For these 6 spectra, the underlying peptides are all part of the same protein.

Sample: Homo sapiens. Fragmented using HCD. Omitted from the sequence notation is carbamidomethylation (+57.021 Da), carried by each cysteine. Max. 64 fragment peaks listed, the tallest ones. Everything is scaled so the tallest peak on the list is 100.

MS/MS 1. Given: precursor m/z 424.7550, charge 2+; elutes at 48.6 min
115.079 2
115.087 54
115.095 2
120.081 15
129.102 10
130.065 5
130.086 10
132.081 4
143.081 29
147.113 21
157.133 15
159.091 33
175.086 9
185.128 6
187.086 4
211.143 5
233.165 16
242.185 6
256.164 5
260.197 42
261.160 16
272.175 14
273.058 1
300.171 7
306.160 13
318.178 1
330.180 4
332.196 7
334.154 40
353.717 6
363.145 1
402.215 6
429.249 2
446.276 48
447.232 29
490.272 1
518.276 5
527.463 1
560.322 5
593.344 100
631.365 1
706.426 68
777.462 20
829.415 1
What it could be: {"AAIFWLK": "confident"}
Annotated peaks: a2 at 115.087 | immonium F at 120.081 | y1-H2O at 129.102 | y1-NH3 at 130.086 | b2 at 143.081 | y1 at 147.113 | int(AI-CO) at 157.133 | immonium W at 159.091 | int(AI) at 185.128 | int(IF-CO) at 233.165 | y2-H2O at 242.185 | b3 at 256.164 | y2 at 260.197 | int(IF) at 261.160 | int(WL-CO) at 272.175 | int(WL) at 300.171 | int(FW-CO) at 306.160 | int(AIF) at 332.196 | int(FW) at 334.154 | y5++ at 353.717 | y3-NH3 at 429.249 | y3 at 446.276 | int(AIFW) at 518.276 | int(IFWL) at 560.322 | y4 at 593.344 | y5 at 706.426 | y6 at 777.462

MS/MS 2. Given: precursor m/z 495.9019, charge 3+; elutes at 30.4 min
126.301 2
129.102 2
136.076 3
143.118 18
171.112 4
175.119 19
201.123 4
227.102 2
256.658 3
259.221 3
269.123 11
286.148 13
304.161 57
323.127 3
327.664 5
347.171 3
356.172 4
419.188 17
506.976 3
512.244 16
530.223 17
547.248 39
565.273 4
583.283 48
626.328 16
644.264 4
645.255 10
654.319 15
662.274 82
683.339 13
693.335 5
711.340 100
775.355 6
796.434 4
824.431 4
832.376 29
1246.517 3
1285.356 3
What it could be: {"ERPEAAGLDQDER": "confident"}
Annotated peaks: int(GL-CO) at 143.118 | int(GL) at 171.112 | y1 at 175.119 | int(PE) at 227.102 | b2-NH3 at 269.123 | b2 at 286.148 | y2 at 304.161 | y5-NH3++ at 323.127 | b6++ at 327.664 | b7-H2O++ at 347.171 | b7++ at 356.172 | y3 at 419.188 | b4 at 512.244 | y4-NH3 at 530.223 | y4 at 547.248 | b5-H2O at 565.273 | b5 at 583.283 | a6 at 626.328 | y5-H2O at 644.264 | y5-NH3 at 645.255 | b6 at 654.319 | y5 at 662.274 | b7-H2O at 693.335 | b7 at 711.340 | y6 at 775.355 | a8 at 796.434 | b8 at 824.431 | y7 at 832.376

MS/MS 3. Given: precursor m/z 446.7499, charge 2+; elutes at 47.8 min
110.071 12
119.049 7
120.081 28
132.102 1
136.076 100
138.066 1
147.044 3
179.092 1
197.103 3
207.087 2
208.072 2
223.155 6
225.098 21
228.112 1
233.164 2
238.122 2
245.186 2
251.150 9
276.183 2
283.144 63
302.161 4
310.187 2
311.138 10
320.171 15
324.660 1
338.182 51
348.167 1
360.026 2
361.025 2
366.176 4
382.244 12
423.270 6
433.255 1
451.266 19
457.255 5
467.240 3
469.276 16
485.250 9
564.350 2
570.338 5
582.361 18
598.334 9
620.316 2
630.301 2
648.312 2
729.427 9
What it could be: {"YFISHIL": "confident"}
Annotated peaks: immonium H at 110.071 | immonium F at 120.081 | y1 at 132.102 | immonium Y at 136.076 | int(SH-CO) at 197.103 | int(SH-H2O) at 207.087 | int(HI-CO) at 223.155 | int(SH) at 225.098 | y2 at 245.186 | int(HI) at 251.150 | a2 at 283.144 | b2 at 311.138 | int(ISH-H2O) at 320.171 | b5++ at 324.660 | int(ISH) at 338.182 | y3 at 382.244 | y4-H2O at 451.266 | y4 at 469.276 | int(FISH) at 485.250 | y5-H2O at 564.350 | y5 at 582.361 | a5 at 620.316 | b5-H2O at 630.301 | b5 at 648.312 | y6 at 729.427

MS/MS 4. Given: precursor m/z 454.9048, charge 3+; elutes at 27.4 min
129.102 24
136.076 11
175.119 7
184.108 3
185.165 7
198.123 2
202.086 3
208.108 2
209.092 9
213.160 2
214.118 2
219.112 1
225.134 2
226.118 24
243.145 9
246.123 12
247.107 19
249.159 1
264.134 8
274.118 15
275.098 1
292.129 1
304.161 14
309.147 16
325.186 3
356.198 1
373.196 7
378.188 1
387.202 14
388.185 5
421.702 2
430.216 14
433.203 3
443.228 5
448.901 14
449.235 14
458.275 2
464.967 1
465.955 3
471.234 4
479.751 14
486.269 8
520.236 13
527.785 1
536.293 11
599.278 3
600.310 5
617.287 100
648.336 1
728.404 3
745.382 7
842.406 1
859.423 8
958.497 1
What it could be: {"QYLVNKPSEER": "confident"}
Annotated peaks: immonium Y at 136.076 | y1 at 175.119 | int(LV-CO) at 185.165 | int(LV) at 213.160 | int(VN) at 214.118 | int(NK) at 243.145 | a2 at 264.134 | b2-H2O at 274.118 | b2 at 292.129 | y2 at 304.161 | y5++ at 309.147 | y6++ at 373.196 | b3-H2O at 387.202 | b3-NH3 at 388.185 | y7-NH3++ at 421.702 | y7++ at 430.216 | y3 at 433.203 | precursor-H2O+++ at 448.901 | precursor-H2O+++ isotope at 449.235 | y8-NH3++ at 471.234 | y8++ at 479.751 | b4-H2O at 486.269 | y4 at 520.236 | y9++ at 536.293 | y5-H2O at 599.278 | b5-H2O at 600.310 | y5 at 617.287 | b6-H2O at 728.404 | y6 at 745.382 | y7-NH3 at 842.406 | y7 at 859.423 | y8 at 958.497

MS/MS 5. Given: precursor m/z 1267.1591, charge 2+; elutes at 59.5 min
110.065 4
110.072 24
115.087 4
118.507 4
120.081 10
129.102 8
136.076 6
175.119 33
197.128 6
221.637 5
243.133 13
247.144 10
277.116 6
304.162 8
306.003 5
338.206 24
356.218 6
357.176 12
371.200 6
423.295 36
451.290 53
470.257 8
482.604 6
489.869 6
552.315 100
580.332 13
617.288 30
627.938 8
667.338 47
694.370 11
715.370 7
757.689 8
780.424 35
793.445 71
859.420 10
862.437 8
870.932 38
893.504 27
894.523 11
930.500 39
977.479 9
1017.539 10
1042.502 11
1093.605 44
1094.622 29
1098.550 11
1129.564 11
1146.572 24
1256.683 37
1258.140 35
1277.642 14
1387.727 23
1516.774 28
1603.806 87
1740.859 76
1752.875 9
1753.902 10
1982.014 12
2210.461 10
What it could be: {"[Gln->pyro-Glu]-QILIENVHSEMYSLLIDTYIR": "confident"}
Annotated peaks: immonium H at 110.072 | immonium Y at 136.076 | y1 at 175.119 | a2 at 197.128 | int(IE) at 243.133 | b3 at 338.206 | int(LIE) at 356.218 | int(IEN) at 357.176 | a4 at 423.295 | b4 at 451.290 | int(LIEN) at 470.257 | y4 at 552.315 | b5 at 580.332 | y5 at 667.338 | b6 at 694.370 | y6 at 780.424 | b7 at 793.445 | y14++ at 870.932 | y7 at 893.504 | b8 at 930.500 | y16++ at 977.479 | b9 at 1017.539 | y18++ at 1098.550 | b10-NH3 at 1129.564 | b10 at 1146.572 | y10 at 1256.683 | precursor-H2O++ at 1258.140 | y11 at 1387.727 | y12 at 1516.774 | y13 at 1603.806 | y14 at 1740.859 | b15 at 1753.902 | b17 at 1982.014

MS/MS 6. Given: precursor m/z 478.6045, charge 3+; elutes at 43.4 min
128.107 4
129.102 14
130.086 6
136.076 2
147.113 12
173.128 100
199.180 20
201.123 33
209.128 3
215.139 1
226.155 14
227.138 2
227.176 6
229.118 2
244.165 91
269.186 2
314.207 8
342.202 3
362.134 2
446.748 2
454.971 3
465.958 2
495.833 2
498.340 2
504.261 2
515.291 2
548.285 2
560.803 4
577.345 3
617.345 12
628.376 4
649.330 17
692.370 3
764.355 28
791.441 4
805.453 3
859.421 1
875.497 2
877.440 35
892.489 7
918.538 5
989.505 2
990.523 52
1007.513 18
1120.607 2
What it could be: {"SLLIDTYIRDPK": "confident"}
Annotated peaks: y1-H2O at 129.102 | y1-NH3 at 130.086 | immonium Y at 136.076 | y1 at 147.113 | a2 at 173.128 | int(LL-CO) at 199.180 | b2 at 201.123 | y2-H2O at 226.155 | y2-NH3 at 227.138 | int(LL) at 227.176 | int(ID) at 229.118 | y2 at 244.165 | b3 at 314.207 | int(LID) at 342.202 | y7++ at 446.748 | y8++ at 504.261 | y4 at 515.291 | int(YIRD) at 548.285 | y9++ at 560.803 | y10++ at 617.345 | y5 at 628.376 | y6 at 791.441 | y7 at 892.489 | y8-H2O at 989.505 | y8 at 1007.513 | y9 at 1120.607

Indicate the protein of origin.
Ribonucleoside-diphosphate reductase subunit M2 B (RRM2B, Q7LG56).

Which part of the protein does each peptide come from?
ERPEAAGLDQDER (5-17), YFISHIL (87-93), QILIENVHSEMYSLLIDTYIR (127-147), SLLIDTYIRDPK (139-150), AAIFWLK (203-209), QYLVNKPSEER (240-250).

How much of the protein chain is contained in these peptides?
The peptides include 62 of the 351 residues of the protein (18%).